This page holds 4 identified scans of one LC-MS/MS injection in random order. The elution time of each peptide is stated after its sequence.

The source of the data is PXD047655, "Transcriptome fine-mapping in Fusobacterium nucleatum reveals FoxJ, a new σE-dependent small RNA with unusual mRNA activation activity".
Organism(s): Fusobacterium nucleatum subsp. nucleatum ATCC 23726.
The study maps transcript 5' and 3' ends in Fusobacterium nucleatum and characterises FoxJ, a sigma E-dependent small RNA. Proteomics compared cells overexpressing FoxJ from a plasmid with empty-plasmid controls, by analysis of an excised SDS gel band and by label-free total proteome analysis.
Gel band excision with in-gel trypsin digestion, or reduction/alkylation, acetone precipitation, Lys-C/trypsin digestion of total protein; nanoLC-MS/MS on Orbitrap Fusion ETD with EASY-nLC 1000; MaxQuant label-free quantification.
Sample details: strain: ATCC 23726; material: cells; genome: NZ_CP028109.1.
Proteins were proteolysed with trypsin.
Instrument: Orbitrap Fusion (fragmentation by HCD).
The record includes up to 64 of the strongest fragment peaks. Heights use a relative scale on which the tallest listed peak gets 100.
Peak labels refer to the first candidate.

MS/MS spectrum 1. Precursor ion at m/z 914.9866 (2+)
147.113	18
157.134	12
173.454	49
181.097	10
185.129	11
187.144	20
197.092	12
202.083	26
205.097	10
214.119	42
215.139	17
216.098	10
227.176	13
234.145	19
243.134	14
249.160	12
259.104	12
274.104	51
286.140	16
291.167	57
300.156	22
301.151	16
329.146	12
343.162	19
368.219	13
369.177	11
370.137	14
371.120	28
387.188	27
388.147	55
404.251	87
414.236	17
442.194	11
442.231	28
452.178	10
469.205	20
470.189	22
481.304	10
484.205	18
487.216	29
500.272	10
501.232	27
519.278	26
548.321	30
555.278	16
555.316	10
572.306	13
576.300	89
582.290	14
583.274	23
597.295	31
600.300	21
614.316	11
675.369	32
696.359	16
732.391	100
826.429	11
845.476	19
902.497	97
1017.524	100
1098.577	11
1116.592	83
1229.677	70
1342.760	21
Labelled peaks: 147.11: y1, 197.09: b2-NH3, 202.08: int. NS, 214.12: b2, 215.14: int. EI-CO, 227.18: int. IL, 234.15: y2, 243.13: int. EI, 259.10: int. NSG, 274.10: int. SGE, 286.14: int. DGL, 291.17: y3, 300.16: int. GEI, 301.15: b3, 329.15: int. GVGD, 343.16: int. DGLG, 387.19: int. SGEI, 388.15: int. NSGE, 404.25: y4, 414.24: y9-H2O^2, 469.21: b5-H2O, 470.19: b5-NH3, 487.22: b5, 519.28: y5, 572.31: a6, 576.30: y6, 582.29: b6-H2O, 583.27: b6-NH3, 600.30: b6, 675.37: y7, 696.36: b7-NH3, 732.39: y8, 845.48: y9, 902.50: y10, 1017.52: y11, 1098.58: y12-H2O, 1116.59: y12, 1229.68: y13, 1342.76: y14
Top hit: VNSGEILVDGLGVGDIGSK
Match confidence: confident
Recorded at 99.8 min

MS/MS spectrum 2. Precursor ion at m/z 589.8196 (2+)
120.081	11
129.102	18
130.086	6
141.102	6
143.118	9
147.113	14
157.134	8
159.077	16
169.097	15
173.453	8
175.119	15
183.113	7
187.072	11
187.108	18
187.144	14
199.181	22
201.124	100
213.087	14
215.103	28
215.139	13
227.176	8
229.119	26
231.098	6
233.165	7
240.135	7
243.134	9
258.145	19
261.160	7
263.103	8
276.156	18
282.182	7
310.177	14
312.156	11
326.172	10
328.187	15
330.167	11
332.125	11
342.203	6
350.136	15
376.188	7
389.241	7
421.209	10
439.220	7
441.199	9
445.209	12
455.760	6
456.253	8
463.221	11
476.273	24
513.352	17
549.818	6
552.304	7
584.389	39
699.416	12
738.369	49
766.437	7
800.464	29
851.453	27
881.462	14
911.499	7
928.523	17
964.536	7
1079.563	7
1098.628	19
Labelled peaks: 120.08: imm F, 129.10: y1-H2O, 130.09: y1-NH3, 147.11: y1, 187.11: a2, 215.10: b2, 258.15: y2-H2O, 276.16: y2, 310.18: b3-H2O, 312.16: int. SIE-H2O, 328.19: b3, 330.17: int. SIE, 332.13: int. FDS-H2O, 342.20: int. DII, 350.14: int. FDS, 376.19: int. IFD, 389.24: y3, 463.22: int. IFDS, 476.27: y4, 738.37: y6, 851.45: y7, 964.54: y8, 1079.56: y9
Top hit: VDIIFDSIEK
Match confidence: confident
Recorded at 92.6 min

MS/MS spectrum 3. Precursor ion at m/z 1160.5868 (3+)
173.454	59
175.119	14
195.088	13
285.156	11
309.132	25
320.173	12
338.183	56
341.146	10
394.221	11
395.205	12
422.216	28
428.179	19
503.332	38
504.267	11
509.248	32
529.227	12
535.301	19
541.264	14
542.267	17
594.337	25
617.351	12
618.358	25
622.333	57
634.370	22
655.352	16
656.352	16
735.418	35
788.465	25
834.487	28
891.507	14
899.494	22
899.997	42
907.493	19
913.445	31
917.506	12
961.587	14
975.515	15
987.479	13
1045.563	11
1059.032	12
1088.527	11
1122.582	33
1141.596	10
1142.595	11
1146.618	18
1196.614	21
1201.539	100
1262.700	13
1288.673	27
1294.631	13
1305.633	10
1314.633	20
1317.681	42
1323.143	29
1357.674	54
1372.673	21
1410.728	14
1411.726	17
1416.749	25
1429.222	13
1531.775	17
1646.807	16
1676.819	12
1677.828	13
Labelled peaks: 195.09: int. HG, 285.16: int. GNI, 309.13: int. HGN, 320.17: b3-H2O, 338.18: b3, 395.21: b4, 422.22: int. HGNI, 503.33: y4, 509.25: b5, 594.34: a6, 618.36: y5, 622.33: b6, 735.42: b7, 788.47: y7, 834.49: b8, 891.51: b9, 899.49: y8-H2O, 917.51: y8, 1045.56: y9, 1059.03: y19^2, 1146.62: y10, 1294.63: y24^2, 1314.63: y25-NH3^2, 1317.68: y12, 1323.14: y25^2, 1372.67: y26^2, 1416.75: y13, 1429.22: y27^2, 1531.78: y14, 1646.81: y15
Top hit: TVHGNIIVGPTASDVENKDDVGNTQEGLDTVRK selected as M+1
Match confidence: fairly confident
Recorded at 66.2 min

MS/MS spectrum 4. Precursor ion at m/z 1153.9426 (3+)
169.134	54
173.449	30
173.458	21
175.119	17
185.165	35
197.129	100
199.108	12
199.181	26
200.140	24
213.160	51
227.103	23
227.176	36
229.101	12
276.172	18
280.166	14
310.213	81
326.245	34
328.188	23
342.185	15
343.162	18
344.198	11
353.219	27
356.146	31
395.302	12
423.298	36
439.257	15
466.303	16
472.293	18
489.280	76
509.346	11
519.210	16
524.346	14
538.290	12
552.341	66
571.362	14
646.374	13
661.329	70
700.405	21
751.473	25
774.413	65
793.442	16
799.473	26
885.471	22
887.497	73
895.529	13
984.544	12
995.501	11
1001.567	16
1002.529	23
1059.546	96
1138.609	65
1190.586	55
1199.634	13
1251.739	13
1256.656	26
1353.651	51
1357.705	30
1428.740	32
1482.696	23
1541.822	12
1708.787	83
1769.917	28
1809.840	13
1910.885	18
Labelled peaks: 175.12: y1, 200.14: b2, 280.17: b3-NH3, 310.21: int. PVI, 326.25: int. VIL, 328.19: int. VEV, 343.16: int. DLN, 344.20: int. PVF, 356.15: int. PEE, 423.30: int. PVIL, 439.26: int. LEPV, 472.29: int. PVFK, 489.28: y4, 509.35: b5, 519.21: int. PEEY, 552.34: int. PVILE, 571.36: int. PVFKV, 661.33: y6, 700.41: int. PVFKVE, 751.47: b7, 774.41: y7, 887.50: y8, 1002.53: y9, 1059.55: y10, 1190.59: y11, 1353.65: y12, 1482.70: y13, 1708.79: y15, 1809.84: y16, 1910.89: y17
Top hit: AKPVILEPVFKVEVTTPEEYMGDIIGDLNSR
Match confidence: confident
Recorded at 129.7 min